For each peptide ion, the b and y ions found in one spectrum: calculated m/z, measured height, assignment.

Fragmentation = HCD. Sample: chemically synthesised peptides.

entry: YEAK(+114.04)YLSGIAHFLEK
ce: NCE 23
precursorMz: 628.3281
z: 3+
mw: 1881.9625
moz: [147.113, 293.113, 364.150, 372.706, 389.239, 457.758, 501.274, 513.748, 536.308, 557.816, 570.290, 605.809, 606.288, 639.348, 673.367, 674.338, 744.404, 747.872, 760.417, 769.352, 795.936, 860.457, 868.936, 882.436, 914.509, 1001.541, 1026.489]
rel: [0.050, 0.280, 0.040, 0.050, 0.020, 0.050, 0.140, 0.030, 0.030, 0.040, 0.040, 0.030, 0.070, 0.150, 0.070, 0.030, 0.160, 0.030, 0.140, 0.030, 1.000, 0.100, 0.130, 0.040, 0.080, 0.100, 0.060]
ann: ["y1", "b2", "b3", "y6^2", "y3", "y8^2", "y9^2", "b8^2", "y4", "y10^2", "b9^2", "b10^2", "b4", "y11^2", "y5", "b11^2", "y6", "b12^2", "y12^2", "b5", "y13^2", "y14^2", "b14^2", "b6", "y8", "y9", "b8"]

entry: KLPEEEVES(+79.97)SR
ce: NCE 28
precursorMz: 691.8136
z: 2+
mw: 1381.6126
moz: [175.119, 242.186, 262.151, 429.149, 468.282, 558.192, 571.224, 597.324, 627.766, 657.260, 726.367, 786.303, 825.435, 915.346, 954.478, 1141.441, 1254.525]
rel: [0.033, 0.391, 0.239, 0.043, 0.022, 0.033, 1.000, 0.033, 0.130, 0.054, 0.033, 0.043, 0.033, 0.076, 0.022, 0.706, 0.043]
ann: ["y1", "b2", "y2", "y3", "b4", "y4", "y9^2", "b5", "y10^2", "y5", "b6", "y6", "b7", "y7", "b8", "y9", "y10"]

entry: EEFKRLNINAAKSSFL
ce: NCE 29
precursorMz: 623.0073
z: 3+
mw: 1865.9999
moz: [132.102, 259.092, 279.170, 459.246, 515.788, 572.809, 581.329, 608.328, 643.846, 652.366, 667.383, 707.894, 723.404, 731.430, 751.410, 794.926, 804.965, 837.446, 868.460, 869.486, 917.484, 1286.685]
rel: [0.700, 0.600, 0.700, 0.200, 0.200, 0.200, 0.300, 0.300, 0.400, 0.900, 0.300, 0.400, 0.600, 0.500, 0.300, 0.300, 1.000, 0.600, 0.300, 0.200, 0.200, 0.100]
ann: ["y1", "b2", "y2", "b7^2", "b8^2", "b9^2", "y5", "b10^2", "b11^2", "y6", "y12^2", "b12^2", "y7", "y13^2", "b13^2", "b14^2", "y14^2", "y8", "b15^2", "y15^2", "b7", "b11"]

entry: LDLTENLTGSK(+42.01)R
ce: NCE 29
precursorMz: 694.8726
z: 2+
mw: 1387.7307
moz: [175.119, 229.118, 342.202, 345.224, 432.257, 443.250, 489.278, 524.275, 572.293, 580.817, 590.326, 686.336, 703.410, 799.420, 817.453, 946.495, 1047.543, 1160.627, 1275.654]
rel: [0.120, 0.280, 0.160, 0.070, 0.080, 0.130, 0.640, 0.030, 0.120, 0.080, 1.000, 0.190, 0.630, 0.080, 0.930, 0.630, 0.620, 0.170, 0.090]
ann: ["y1", "b2", "b3", "y2", "y3", "b4", "y4", "y9^2", "b5", "y10^2", "y5", "b6", "y6", "b7", "y7", "y8", "y9", "y10", "y11"]

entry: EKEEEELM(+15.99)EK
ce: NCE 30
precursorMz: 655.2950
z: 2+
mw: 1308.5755
moz: [147.113, 258.145, 276.155, 387.187, 423.191, 516.230, 536.275, 590.774, 645.273, 665.317, 794.360, 887.399, 923.403, 1034.435, 1052.445, 1163.477]
rel: [0.130, 0.190, 0.170, 0.250, 0.210, 0.060, 0.180, 0.420, 0.030, 0.260, 0.360, 0.060, 0.490, 0.140, 1.000, 0.040]
ann: ["y1", "b2", "y2", "b3", "y3", "b4", "y4", "y9^2", "b5", "y5", "y6", "b7", "y7", "b8", "y8", "b9"]

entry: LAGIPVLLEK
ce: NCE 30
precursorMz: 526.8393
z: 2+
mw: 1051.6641
moz: [147.113, 185.128, 242.150, 276.155, 349.726, 355.234, 389.239, 502.324, 601.392, 698.445, 811.529, 868.550, 939.587]
rel: [0.030, 0.230, 0.450, 0.030, 0.070, 0.060, 0.060, 0.070, 0.010, 1.000, 0.020, 0.330, 0.120]
ann: ["y1", "b2", "b3", "y2", "y6^2", "b4", "y3", "y4", "y5", "y6", "y7", "y8", "y9"]

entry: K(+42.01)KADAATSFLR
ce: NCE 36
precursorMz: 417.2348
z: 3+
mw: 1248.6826
moz: [175.119, 243.140, 278.658, 288.203, 299.208, 370.245, 435.271, 485.272, 522.303, 538.293, 556.309, 623.351, 627.346, 694.388]
rel: [0.670, 0.020, 0.060, 0.470, 0.160, 0.150, 0.660, 0.210, 1.000, 0.020, 0.350, 0.560, 0.150, 0.030]
ann: ["y1", "b4^2", "b5^2", "y2", "b2", "b3", "y3", "b4", "y4", "b10^2", "b5", "y5", "b6", "y6"]

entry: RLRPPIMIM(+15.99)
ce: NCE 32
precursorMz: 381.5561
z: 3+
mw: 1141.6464
moz: [166.053, 213.650, 262.177, 270.192, 279.137, 310.703, 367.245, 426.294, 432.765, 489.307, 733.483, 864.524]
rel: [0.370, 0.080, 0.030, 0.030, 0.030, 0.040, 0.540, 0.020, 1.000, 0.100, 0.030, 0.090]
ann: ["y1", "b3^2", "b4^2", "b2", "y2", "b5^2", "b6^2", "b3", "b7^2", "b8^2", "b6", "b7"]

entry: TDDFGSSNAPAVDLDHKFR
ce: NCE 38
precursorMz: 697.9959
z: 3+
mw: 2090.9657
moz: [175.119, 217.082, 294.174, 322.187, 332.109, 450.282, 465.743, 515.277, 550.796, 587.341, 599.322, 634.841, 702.368, 735.378, 815.452, 930.479, 1029.548, 1100.585, 1197.637, 1268.675, 1382.718]
rel: [0.240, 0.610, 0.050, 0.200, 0.820, 0.140, 0.050, 0.100, 0.070, 1.000, 0.520, 0.070, 0.190, 0.070, 0.440, 0.520, 0.270, 0.240, 0.960, 0.100, 0.020]
ann: ["y1", "b2", "y4^2", "y2", "b3", "y3", "y7^2", "y8^2", "y9^2", "y4", "y10^2", "y11^2", "y5", "y13^2", "y6", "y7", "y8", "y9", "y10", "y11", "y12"]

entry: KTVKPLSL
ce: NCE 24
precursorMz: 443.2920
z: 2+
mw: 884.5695
moz: [132.102, 219.134, 230.150, 329.218, 334.229, 377.745, 429.271, 457.313, 557.366, 656.434, 667.450, 754.482, 757.482]
rel: [0.110, 0.280, 0.080, 0.090, 0.050, 0.150, 0.340, 0.100, 0.130, 0.440, 0.240, 0.100, 1.000]
ann: ["y1", "y2", "b2", "b3", "b6^2", "b7^2", "y4", "b4", "y5", "y6", "b6", "b7", "y7"]

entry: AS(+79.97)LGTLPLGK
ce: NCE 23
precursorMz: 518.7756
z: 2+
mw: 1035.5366
moz: [147.113, 204.134, 239.043, 317.218, 352.127, 399.758, 409.148, 414.271, 510.196, 527.355, 628.403, 685.424, 798.508, 965.507]
rel: [0.020, 0.150, 0.180, 0.020, 0.020, 0.070, 0.030, 0.530, 0.020, 0.240, 0.220, 1.000, 0.270, 0.030]
ann: ["y1", "y2", "b2", "y3", "b3", "y8^2", "b4", "y4", "b5", "y5", "y6", "y7", "y8", "y9"]

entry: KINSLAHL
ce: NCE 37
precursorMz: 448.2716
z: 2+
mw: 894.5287
moz: [132.102, 242.186, 269.161, 340.198, 356.229, 382.724, 443.261, 453.282, 540.314, 556.345, 627.382, 654.357, 764.441, 767.441]
rel: [0.020, 0.040, 1.000, 0.270, 0.020, 0.010, 0.030, 0.060, 0.080, 0.030, 0.110, 0.190, 0.010, 0.080]
ann: ["y1", "b2", "y2", "y3", "b3", "b7^2", "b4", "y4", "y5", "b5", "b6", "y6", "b7", "y7"]

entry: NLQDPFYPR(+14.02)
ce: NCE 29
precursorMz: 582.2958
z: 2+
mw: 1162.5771
moz: [189.135, 228.134, 286.187, 347.190, 356.193, 449.251, 468.732, 471.220, 525.274, 596.319, 693.372, 808.399, 878.404, 936.457]
rel: [0.030, 0.200, 0.170, 0.120, 0.120, 0.050, 0.020, 0.040, 0.010, 0.040, 1.000, 0.380, 0.010, 0.380]
ann: ["y1", "b2", "y2", "y5^2", "b3", "y3", "y7^2", "b4", "y8^2", "y4", "y5", "y6", "b7", "y7"]

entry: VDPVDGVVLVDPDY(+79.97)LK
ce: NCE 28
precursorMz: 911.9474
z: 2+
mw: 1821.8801
moz: [147.113, 215.103, 260.197, 312.155, 411.224, 503.227, 526.251, 583.272, 618.253, 682.341, 715.306, 781.409, 804.900, 830.333, 894.493, 929.402, 993.562, 1042.486, 1141.554, 1240.622, 1297.644, 1412.671, 1511.739, 1608.792]
rel: [0.030, 0.040, 0.040, 0.490, 0.060, 0.070, 0.050, 0.190, 0.030, 0.430, 1.000, 0.190, 0.440, 0.540, 0.200, 0.370, 0.040, 0.640, 0.760, 0.080, 0.220, 0.270, 0.030, 0.030]
ann: ["y1", "b2", "y2", "b3", "b4", "y3", "b5", "b6", "y4", "b7", "y5", "b8", "y14^2", "y6", "b9", "y7", "b10", "y8", "y9", "y10", "y11", "y12", "y13", "y14"]